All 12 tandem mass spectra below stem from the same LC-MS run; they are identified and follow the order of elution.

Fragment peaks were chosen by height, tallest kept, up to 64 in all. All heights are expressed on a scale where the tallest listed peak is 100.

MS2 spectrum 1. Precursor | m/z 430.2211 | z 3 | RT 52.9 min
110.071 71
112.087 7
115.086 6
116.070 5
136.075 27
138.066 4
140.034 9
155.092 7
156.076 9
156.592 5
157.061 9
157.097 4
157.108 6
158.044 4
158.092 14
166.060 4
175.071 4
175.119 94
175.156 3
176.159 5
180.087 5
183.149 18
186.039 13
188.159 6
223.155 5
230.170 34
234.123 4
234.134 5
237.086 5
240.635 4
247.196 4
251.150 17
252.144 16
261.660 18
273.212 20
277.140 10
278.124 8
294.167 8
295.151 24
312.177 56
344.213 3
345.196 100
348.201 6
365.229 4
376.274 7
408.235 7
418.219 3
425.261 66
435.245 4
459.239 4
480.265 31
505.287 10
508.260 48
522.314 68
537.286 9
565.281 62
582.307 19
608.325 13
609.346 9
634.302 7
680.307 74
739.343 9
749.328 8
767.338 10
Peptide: [TMT6plex]-DYGN[Deamidated]SPLHR
Match probability: 0.99
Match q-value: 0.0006
Matched peaks: 110.071: H immonium | 112.087: R-NH3 immonium | 136.075: Y immonium | 156.592: y2^2 | 157.108: y1-H2O | 158.092: y1-NH3 | 175.119: y1 | 223.155: int LH-CO | 230.170: whole tag | 251.150: int LH | 261.660: y4^2 | 294.167: y2-H2O | 295.151: y2-NH3 | 312.177: y2 | 345.196: b1 | 348.201: int PLH | 408.235: y3-NH3 | 425.261: y3 | 480.265: a2 | 505.287: y4-NH3 | 508.260: b2 | 522.314: y4 | 537.286: a3 | 565.281: b3 | 609.346: y5 | 680.307: b4 | 739.343: a5 | 749.328: b5-H2O | 767.338: b5

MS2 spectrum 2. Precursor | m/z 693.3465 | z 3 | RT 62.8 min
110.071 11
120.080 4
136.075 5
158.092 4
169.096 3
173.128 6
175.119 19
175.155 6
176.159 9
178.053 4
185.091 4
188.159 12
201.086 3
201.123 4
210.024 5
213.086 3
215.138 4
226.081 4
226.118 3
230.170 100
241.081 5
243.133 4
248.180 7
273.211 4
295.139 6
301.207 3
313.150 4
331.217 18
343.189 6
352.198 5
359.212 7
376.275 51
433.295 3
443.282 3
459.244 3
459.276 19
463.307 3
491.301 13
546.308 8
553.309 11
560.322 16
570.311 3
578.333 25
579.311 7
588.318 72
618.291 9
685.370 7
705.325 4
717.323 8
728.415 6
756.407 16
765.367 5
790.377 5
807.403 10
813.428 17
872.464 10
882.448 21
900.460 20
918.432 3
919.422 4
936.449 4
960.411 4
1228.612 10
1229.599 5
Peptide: [TMT6plex]-TQEPAGSLEENN[Deamidated]SDK[TMT6plex]
Match probability: 0.90
Close rivals: [TMT6plex]-TQEPAGSLEEN[Deamidated]NSDK[TMT6plex] - 0.10
Localization is not certain.
Matched peaks under the best match: 169.096: int PA | 173.128: int SL-CO | 201.123: int SL | 215.138: int LE-CO | 226.118: int PAG | 230.170: whole tag | 243.133: int LE | 313.150: int PAGS | 331.217: b1 | 376.275: y1 | 459.276: b2 | 491.301: y2 | 560.322: a3 | 570.311: b3-H2O | 578.333: y3 | 588.318: b3 | 685.370: b4 | 728.415: a5 | 756.407: b5 | 790.377: y5-NH3 | 807.403: y5 | 813.428: b6 | 872.464: a7 | 882.448: b7-H2O | 900.460: b7 | 918.432: y6-H2O | 919.422: y6-NH3 | 936.449: y6

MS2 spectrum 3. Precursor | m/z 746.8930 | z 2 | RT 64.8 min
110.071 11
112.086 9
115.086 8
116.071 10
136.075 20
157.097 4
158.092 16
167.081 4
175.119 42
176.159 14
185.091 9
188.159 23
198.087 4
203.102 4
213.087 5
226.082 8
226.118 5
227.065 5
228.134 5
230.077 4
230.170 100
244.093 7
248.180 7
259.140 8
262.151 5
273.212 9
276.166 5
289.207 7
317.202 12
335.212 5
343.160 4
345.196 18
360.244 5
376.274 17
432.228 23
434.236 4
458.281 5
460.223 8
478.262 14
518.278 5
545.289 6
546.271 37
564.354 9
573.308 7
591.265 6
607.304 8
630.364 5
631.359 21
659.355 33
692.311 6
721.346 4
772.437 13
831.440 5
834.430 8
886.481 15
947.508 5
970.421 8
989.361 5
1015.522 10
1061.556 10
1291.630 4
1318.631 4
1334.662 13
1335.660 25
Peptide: [TMT6plex]-SN[Deamidated]NIINETTTR
Match probability: 0.99
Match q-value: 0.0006
Matched peaks: 112.086: R-NH3 immonium | 158.092: y1-NH3 | 175.119: y1 | 230.170: whole tag | 259.140: y2-NH3 | 276.166: y2 | 289.207: a1 | 317.202: b1 | 343.160: int N[Deamidated]NI | 432.228: b2 | 478.262: y4 | 518.278: a3 | 546.271: b3 | 607.304: y5 | 631.359: a4 | 659.355: b4 | 721.346: y6 | 772.437: b5 | 834.430: y7 | 886.481: b6 | 947.508: y8 | 1015.522: b7 | 1061.556: y9

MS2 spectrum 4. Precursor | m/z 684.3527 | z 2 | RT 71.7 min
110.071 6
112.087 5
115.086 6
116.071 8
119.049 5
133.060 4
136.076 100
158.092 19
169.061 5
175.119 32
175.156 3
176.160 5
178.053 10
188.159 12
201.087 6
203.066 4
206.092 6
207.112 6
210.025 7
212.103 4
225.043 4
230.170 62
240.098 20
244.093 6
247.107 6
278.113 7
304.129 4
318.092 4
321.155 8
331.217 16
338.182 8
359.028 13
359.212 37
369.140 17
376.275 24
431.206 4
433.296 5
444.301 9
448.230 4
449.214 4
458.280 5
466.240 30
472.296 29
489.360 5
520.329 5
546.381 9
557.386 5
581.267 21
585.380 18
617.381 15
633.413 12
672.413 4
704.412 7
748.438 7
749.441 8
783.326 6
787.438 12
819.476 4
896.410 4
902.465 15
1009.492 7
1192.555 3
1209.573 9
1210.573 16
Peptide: [TMT6plex]-ELISDN[Deamidated]QYR
Match probability: 0.99
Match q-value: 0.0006
Matched peaks: 112.087: R-NH3 immonium | 136.076: Y immonium | 158.092: y1-NH3 | 175.119: y1 | 203.066: int SD | 230.170: whole tag | 244.093: int N[Deamidated]Q | 318.092: int SDN[Deamidated] | 321.155: y2-NH3 | 331.217: a1 | 338.182: y2 | 359.212: b1 | 444.301: a2 | 448.230: y3-H2O | 449.214: y3-NH3 | 466.240: y3 | 472.296: b2 | 557.386: a3 | 581.267: y4 | 585.380: b3 | 672.413: b4 | 783.326: y6 | 787.438: b5 | 896.410: y7 | 902.465: b6 | 1009.492: y8

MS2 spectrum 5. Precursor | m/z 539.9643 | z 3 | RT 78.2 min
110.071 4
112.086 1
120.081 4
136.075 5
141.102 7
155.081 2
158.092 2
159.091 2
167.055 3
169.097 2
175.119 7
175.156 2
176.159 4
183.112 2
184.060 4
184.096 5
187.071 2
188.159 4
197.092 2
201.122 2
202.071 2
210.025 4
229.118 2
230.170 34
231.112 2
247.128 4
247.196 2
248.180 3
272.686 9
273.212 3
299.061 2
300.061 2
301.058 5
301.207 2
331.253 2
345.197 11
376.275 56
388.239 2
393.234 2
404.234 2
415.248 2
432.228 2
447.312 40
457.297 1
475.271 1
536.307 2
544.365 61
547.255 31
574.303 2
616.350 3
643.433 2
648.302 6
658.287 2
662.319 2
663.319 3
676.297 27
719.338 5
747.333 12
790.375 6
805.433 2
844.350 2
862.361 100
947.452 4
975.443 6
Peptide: [TMT6plex]-N[Deamidated]SDEADLVPAK[TMT6plex]
Match probability: 0.99
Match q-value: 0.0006
Matched peaks: 141.102: int PA-CO | 169.097: int PA | 187.071: int AD | 201.122: int DL-CO | 229.118: int DL | 230.170: whole tag | 272.686: y3^2 | 345.197: b1 | 376.275: y1 | 404.234: a2 | 432.228: b2 | 447.312: y2 | 544.365: y3 | 547.255: b3 | 643.433: y4 | 648.302: a4 | 658.287: b4-H2O | 676.297: b4 | 719.338: a5 | 747.333: b5 | 844.350: b6-H2O | 862.361: b6 | 947.452: a7 | 975.443: b7

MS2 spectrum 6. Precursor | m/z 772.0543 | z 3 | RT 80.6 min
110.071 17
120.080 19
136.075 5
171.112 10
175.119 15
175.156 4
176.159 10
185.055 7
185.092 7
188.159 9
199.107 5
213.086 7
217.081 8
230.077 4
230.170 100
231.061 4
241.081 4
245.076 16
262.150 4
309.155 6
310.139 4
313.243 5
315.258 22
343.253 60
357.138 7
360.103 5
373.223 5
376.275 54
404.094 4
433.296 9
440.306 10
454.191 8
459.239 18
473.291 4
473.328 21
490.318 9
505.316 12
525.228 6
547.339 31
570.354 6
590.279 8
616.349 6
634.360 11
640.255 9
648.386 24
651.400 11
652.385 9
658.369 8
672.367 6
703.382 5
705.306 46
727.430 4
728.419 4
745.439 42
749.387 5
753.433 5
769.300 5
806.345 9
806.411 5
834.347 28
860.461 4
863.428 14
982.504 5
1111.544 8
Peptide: [TMT6plex]-LPPN[Deamidated]TNDEVDEDPTGNK[TMT6plex]
Match probability: 0.90
Close rivals: [TMT6plex]-LPPNTN[Deamidated]DEVDEDPTGNK[TMT6plex] - 0.05
Localization is not certain.
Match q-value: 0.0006
Matched peaks under the best match: 230.170: whole tag | 310.139: int PPN[Deamidated] | 315.258: a1 | 343.253: b1 | 360.103: int DED | 373.223: y5^2 | 376.275: y1 | 440.306: b2 | 473.291: y2-NH3 | 490.318: y2 | 525.228: int PPN[Deamidated]TN | 547.339: y3 | 640.255: int PPN[Deamidated]TND | 648.386: y4 | 652.385: b4 | 727.430: y5-H2O | 728.419: y5-NH3 | 745.439: y5 | 753.433: b5 | 860.461: y6 | 982.504: b7 | 1111.544: b8

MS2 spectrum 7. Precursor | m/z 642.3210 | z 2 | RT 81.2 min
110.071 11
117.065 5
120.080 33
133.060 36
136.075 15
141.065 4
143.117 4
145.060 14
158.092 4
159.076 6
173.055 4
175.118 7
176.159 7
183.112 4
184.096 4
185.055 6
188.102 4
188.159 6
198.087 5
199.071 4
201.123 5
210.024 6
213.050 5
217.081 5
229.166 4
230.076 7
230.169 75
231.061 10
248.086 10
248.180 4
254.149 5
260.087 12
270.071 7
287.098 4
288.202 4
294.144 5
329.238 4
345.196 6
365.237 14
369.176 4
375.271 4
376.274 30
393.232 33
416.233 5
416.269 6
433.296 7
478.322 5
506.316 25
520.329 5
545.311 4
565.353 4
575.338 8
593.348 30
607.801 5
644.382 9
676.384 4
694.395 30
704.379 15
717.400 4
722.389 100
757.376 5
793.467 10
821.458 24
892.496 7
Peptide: [TMT6plex]-YLSEVASGDN
Match probability: 0.99
Matched peaks: 117.065: int SG-CO | 133.060: y1 | 136.075: Y immonium | 141.065: int AS-H2O | 145.060: int SG | 159.076: int AS | 173.055: int GD | 183.112: int LS-H2O | 199.071: int SE-H2O | 201.123: int LS | 217.081: int SE | 230.076: y2-H2O | 230.169: whole tag | 231.061: y2-NH3 | 248.086: y2 | 260.087: int SGD | 287.098: y3-H2O | 365.237: a1 | 393.232: b1 | 478.322: a2 | 506.316: b2 | 565.353: a3 | 575.338: b3-H2O | 593.348: b3 | 694.395: a4 | 704.379: b4-H2O | 722.389: b4 | 793.467: a5 | 821.458: b5 | 892.496: b6

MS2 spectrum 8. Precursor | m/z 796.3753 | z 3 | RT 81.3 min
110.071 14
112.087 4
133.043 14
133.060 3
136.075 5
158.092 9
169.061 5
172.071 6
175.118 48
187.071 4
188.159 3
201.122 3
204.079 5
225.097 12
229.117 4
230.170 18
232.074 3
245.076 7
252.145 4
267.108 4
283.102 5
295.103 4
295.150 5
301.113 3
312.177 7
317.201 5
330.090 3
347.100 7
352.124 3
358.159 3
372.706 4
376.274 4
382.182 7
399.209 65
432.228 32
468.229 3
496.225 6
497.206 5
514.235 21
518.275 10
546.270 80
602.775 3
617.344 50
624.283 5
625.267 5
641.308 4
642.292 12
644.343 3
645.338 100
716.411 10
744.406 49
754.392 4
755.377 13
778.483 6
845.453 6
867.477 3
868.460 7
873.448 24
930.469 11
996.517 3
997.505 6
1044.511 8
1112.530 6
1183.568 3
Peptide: [TMT6plex]-SDNVVEGNC[Carbamidomethyl]ADELLQN[Deamidated]SHR
Match probability: 0.99
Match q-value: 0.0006
Matched peaks: 110.071: H immonium | 112.087: R-NH3 immonium | 133.043: C(cam) immonium | 158.092: y1-NH3 | 169.061: int EG-H2O | 172.071: int GN | 175.118: y1 | 187.071: int EG | 201.122: int VE-CO | 204.079: int C[Carbamidomethyl]A-CO | 225.097: int SH | 229.117: int VE | 230.170: whole tag | 232.074: int C[Carbamidomethyl]A | 245.076: int DE | 283.102: int EGN-H2O | 295.150: y2-NH3 | 301.113: int EGN | 312.177: y2 | 317.201: b1 | 347.100: int C[Carbamidomethyl]AD | 358.159: int DEL | 382.182: y3-NH3 | 399.209: y3 | 432.228: b2 | 496.225: y4-H2O | 497.206: y4-NH3 | 514.235: y4 | 518.275: a3 | 546.270: b3 | 617.344: a4 | 624.283: y5-H2O | 625.267: y5-NH3 | 642.292: y5 | 645.338: b4 | 716.411: a5 | 744.406: b5 | 755.377: y6 | 845.453: a6 | 868.460: y7 | 873.448: b6 | 930.469: b7 | 997.505: y8 | 1044.511: b8 | 1112.530: y9 | 1183.568: y10

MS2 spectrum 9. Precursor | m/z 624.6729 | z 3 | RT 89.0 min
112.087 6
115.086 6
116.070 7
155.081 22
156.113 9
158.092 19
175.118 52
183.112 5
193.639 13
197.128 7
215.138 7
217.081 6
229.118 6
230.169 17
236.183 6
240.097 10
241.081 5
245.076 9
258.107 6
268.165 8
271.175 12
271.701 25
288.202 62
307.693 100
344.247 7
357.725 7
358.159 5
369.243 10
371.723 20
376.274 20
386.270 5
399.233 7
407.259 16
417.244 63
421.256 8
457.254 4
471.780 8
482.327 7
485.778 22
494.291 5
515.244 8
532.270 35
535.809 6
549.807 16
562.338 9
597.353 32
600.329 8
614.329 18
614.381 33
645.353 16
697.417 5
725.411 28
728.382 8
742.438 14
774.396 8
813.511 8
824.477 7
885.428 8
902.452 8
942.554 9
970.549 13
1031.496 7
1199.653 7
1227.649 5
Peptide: [TMT6plex]-RLDQVEQELN[Deamidated]ELR
Match probability: 0.99
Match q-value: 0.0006
Matched peaks: 112.087: R-NH3 immonium | 158.092: y1-NH3 | 175.118: y1 | 193.639: b1^2 | 217.081: int N[Deamidated]E-CO | 229.118: int LD | 230.169: whole tag | 240.097: int EQ-H2O | 245.076: int N[Deamidated]E | 258.107: int EQ | 271.175: y2-NH3 | 288.202: y2 | 307.693: b3^2 | 358.159: int ELN[Deamidated] | 371.723: b4^2 | 386.270: b1 | 399.233: y3-H2O | 417.244: y3 | 421.256: b5^2 | 482.327: b2-NH3 | 485.778: b6^2 | 515.244: y4-NH3 | 532.270: y4 | 549.807: b7^2 | 597.353: b3-NH3 | 614.329: b8^2 | 614.381: b3 | 645.353: y5 | 725.411: b4-NH3 | 728.382: b10^2 | 742.438: b4 | 774.396: y6 | 824.477: b5-NH3 | 885.428: y7-NH3 | 902.452: y7 | 942.554: a6 | 970.549: b6 | 1031.496: y8 | 1199.653: a8 | 1227.649: b8

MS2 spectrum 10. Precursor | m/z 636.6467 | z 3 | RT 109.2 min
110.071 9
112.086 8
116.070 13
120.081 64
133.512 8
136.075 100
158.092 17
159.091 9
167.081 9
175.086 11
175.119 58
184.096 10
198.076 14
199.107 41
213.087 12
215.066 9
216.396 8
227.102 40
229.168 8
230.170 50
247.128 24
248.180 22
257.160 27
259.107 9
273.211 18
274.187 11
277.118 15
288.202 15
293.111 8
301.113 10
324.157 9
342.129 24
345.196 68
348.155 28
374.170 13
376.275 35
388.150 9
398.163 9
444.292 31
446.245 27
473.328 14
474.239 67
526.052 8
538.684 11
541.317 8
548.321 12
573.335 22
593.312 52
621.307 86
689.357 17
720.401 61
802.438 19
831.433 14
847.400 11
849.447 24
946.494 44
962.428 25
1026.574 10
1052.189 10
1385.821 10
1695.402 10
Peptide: [TMT6plex]-N[Deamidated]EFPEDPEFEAVVR
Match probability: 0.99
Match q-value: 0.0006
Matched peaks: 112.086: R-NH3 immonium | 120.081: F immonium | 158.092: y1-NH3 | 175.119: y1 | 199.107: int PE-CO | 213.087: int DP | 227.102: int PE | 230.170: whole tag | 257.160: y2-NH3 | 259.107: int EF-H2O | 274.187: y2 | 277.118: int EF | 342.129: int PED | 345.196: b1 | 348.155: int FEA | 374.170: int EFP | 444.292: y4 | 446.245: a2 | 474.239: b2 | 573.335: y5 | 593.312: a3 | 621.307: b3 | 720.401: y6 | 831.433: y7-H2O | 847.400: b5 | 849.447: y7 | 946.494: y8 | 962.428: b6

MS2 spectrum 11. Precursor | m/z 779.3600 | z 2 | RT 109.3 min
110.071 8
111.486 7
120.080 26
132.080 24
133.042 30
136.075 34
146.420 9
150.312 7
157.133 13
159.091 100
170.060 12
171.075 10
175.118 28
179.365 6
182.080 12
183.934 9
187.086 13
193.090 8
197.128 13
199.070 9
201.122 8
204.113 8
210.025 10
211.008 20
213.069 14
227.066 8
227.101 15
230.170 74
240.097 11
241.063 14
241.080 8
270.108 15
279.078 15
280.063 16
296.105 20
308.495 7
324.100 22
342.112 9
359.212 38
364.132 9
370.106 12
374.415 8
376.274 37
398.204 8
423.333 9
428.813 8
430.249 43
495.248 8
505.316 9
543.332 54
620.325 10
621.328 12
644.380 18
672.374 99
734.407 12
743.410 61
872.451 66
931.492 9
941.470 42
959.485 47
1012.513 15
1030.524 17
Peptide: [TMT6plex]-EALEAESAWC[Carbamidomethyl]Y
Match probability: 0.99
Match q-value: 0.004
Matched peaks: 133.042: C(cam) immonium | 136.075: Y immonium | 159.091: W immonium | 182.080: y1 | 230.170: whole tag | 324.100: y2-H2O | 342.112: y2 | 359.212: b1 | 430.249: b2 | 543.332: b3 | 644.380: a4 | 672.374: b4 | 743.410: b5 | 872.451: b6 | 931.492: a7 | 941.470: b7-H2O | 959.485: b7 | 1012.513: b8-H2O | 1030.524: b8

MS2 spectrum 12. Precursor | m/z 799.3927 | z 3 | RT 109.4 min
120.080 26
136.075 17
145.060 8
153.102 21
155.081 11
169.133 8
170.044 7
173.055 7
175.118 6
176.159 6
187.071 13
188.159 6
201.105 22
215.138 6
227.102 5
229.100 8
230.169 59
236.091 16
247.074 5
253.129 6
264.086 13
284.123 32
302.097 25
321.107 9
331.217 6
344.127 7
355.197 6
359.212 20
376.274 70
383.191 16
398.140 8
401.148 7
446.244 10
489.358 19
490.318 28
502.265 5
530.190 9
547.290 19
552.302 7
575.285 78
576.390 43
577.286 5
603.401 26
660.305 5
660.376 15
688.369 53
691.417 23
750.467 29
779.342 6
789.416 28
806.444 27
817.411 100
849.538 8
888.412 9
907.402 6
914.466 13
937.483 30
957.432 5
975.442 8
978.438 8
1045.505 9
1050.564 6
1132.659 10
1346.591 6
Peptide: [TMT6plex]-ESELEPMN[Deamidated]GEIMDDSLK[TMT6plex]
Match probability: 0.95
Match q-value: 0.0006
Matched peaks: 145.060: int N[Deamidated]G-CO | 173.055: int N[Deamidated]G | 187.071: int GE | 201.105: int PM-CO | 227.102: int EP | 229.100: int PM | 230.169: whole tag | 247.074: int MN[Deamidated] | 302.097: int N[Deamidated]GE | 331.217: a1 | 344.127: int PMN[Deamidated] | 359.212: b1 | 376.274: y1 | 401.148: int PMN[Deamidated]G | 446.244: b2 | 489.358: y2 | 530.190: int PMN[Deamidated]GE | 547.290: a3 | 575.285: b3 | 576.390: y3 | 660.376: a4 | 688.369: b4 | 691.417: y4 | 789.416: y5-NH3 | 806.444: y5 | 817.411: b5 | 914.466: b6 | 937.483: y6 | 1045.505: b7 | 1050.564: y7 | 1346.591: b10

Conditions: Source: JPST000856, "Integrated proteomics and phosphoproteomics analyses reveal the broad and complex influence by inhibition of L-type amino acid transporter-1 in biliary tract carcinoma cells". Organism of origin: Homo sapiens. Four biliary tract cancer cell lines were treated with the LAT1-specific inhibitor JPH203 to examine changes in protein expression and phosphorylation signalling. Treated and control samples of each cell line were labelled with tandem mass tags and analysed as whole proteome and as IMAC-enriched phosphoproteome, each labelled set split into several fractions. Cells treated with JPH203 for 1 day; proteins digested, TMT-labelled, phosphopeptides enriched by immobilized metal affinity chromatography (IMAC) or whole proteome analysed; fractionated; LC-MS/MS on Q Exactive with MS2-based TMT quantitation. Experimental condition: strain: KKU-213; material: biliary tract cancer cells; extract: whole proteome. Digested with trypsin. Instrument used: Q Exactive.